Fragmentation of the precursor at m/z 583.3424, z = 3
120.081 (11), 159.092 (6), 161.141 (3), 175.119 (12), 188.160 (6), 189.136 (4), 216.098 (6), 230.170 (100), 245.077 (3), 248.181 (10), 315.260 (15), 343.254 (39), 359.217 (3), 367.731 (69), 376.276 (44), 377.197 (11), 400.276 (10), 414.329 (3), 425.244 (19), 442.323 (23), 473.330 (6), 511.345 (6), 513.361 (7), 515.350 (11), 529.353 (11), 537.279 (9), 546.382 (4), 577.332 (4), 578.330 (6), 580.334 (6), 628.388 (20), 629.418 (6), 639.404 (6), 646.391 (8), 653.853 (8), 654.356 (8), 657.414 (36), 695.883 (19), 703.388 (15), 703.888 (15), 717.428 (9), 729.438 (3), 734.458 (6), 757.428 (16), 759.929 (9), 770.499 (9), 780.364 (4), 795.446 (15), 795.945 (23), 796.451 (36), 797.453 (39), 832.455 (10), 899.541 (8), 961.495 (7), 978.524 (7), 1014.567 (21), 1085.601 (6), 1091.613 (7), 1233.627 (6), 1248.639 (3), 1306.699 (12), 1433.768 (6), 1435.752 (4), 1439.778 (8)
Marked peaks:
  216.098 int(SQ)
  230.170 tag ion
  245.077 int(ED)
  315.260 a1
  343.254 b1
  359.217 y4-NH3++
  367.731 y4++
  376.276 y1
  414.329 a2
  425.244 y5++
  442.323 b2
  511.345 b3-H2O
  515.350 y2-NH3
  529.353 b3
  629.418 a4
  639.404 b4-H2O
  646.391 y3-NH3
  653.853 y9++
  654.356 y9++ iso1
  657.414 b4
  703.388 y10++
  703.888 y10++ iso1
  717.428 y4-NH3
  734.458 y4
  770.499 b5
  832.455 y5-NH3
  899.541 b6
  961.495 y6-NH3
  978.524 y6
  1014.567 b7
  1085.601 b8
  1091.613 y7
  1306.699 y9
Ranked matches:
#1 (+229.16)-LVSQIEDAMRK(+229.16) | almost certain
Mods: a TMT 6/10/11-plex tag on the N-terminus and a TMT 6/10/11-plex tag on K11 | Formula: C70[13C]8H136N18[15N]2O22S | Mass error: -0.8 ppm | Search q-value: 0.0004 | Species: Homo sapiens | Observed mass: 1747.005 Da

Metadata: The sample derives from Homo sapiens. Sample conditions: material: lung tissue; clinical group: never-smoker lung adenocarcinoma without EGFR or ALK alteration; extract: tryptic peptides, high-pH reversed-phase fraction, global proteome; fraction: 14. Cleaved with trypsin. Acquired on Q Exactive with HCD.